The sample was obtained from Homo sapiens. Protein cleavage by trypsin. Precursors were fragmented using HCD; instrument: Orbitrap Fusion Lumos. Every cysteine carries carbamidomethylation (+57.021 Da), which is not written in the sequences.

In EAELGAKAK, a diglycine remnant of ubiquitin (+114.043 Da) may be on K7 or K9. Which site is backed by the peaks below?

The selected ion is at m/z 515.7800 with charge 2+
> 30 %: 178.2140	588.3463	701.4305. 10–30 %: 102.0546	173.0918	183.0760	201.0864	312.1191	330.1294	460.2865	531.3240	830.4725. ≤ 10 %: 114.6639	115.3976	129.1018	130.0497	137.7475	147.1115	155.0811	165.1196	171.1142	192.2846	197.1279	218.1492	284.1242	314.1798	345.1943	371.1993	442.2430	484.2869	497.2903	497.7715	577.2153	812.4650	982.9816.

It is K7, and not K9, that fits y(1) at 147.1115 and y(2) at 218.1492. The site of modification is K7; the peptide is EAELGAK(+114.04)AK.

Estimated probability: 99%
Fragment matches: 102.0546 = a(1), 129.1018 = y(1)-H2O, 147.1115 = y(1), 171.1142 = int LG, 173.0918 = a(2), 183.0760 = b(2)-H2O, 201.0864 = b(2), 218.1492 = y(2), 312.1191 = b(3)-H2O, 314.1798 = int AK(+114.04), 330.1294 = b(3), 442.2430 = int GAK(+114.04)A, 460.2865 = y(3), 484.2869 = int LGAK(+114.04), 531.3240 = y(4), 588.3463 = y(5), 701.4305 = y(6), 812.4650 = y(7)-H2O, 830.4725 = y(7)